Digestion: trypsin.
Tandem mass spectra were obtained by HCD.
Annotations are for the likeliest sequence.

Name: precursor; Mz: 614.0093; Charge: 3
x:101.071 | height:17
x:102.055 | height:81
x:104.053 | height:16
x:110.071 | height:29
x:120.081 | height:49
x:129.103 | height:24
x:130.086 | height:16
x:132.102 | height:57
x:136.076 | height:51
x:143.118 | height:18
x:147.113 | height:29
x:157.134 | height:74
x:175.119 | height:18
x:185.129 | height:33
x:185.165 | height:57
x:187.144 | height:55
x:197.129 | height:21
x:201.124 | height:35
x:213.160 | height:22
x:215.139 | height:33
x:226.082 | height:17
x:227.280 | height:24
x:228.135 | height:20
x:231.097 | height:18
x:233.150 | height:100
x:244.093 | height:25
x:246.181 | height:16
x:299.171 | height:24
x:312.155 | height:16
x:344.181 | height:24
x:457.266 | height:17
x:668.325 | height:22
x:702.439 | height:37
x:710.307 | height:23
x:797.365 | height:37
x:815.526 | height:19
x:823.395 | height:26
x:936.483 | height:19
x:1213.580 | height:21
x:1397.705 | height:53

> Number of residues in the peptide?
The peptide has 17 residues.

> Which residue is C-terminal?
It is lysine (K).

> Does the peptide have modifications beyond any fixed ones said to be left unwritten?
No, none to report.

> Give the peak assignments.
imm(E) 102.055
y(1)-H2O 129.103
y(1)-NH3 130.086
y(1) 147.113
b(2) 197.129
y(2) 246.181
b(3) 312.155
b(7) 668.325
y(6) 702.439
b(8) 797.365
y(7) 815.526

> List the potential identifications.
VPDIGADEVEITEILVK, probable

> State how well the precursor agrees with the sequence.
Compared with the calculated m/z (614.0032), the error amounts to +10.0 ppm.

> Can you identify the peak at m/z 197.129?
The peak at m/z 197.129 is the ion b(2), which here means the first 2 residues (VP), charge 1+.

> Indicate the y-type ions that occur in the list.
y1, y2, y6 and y7.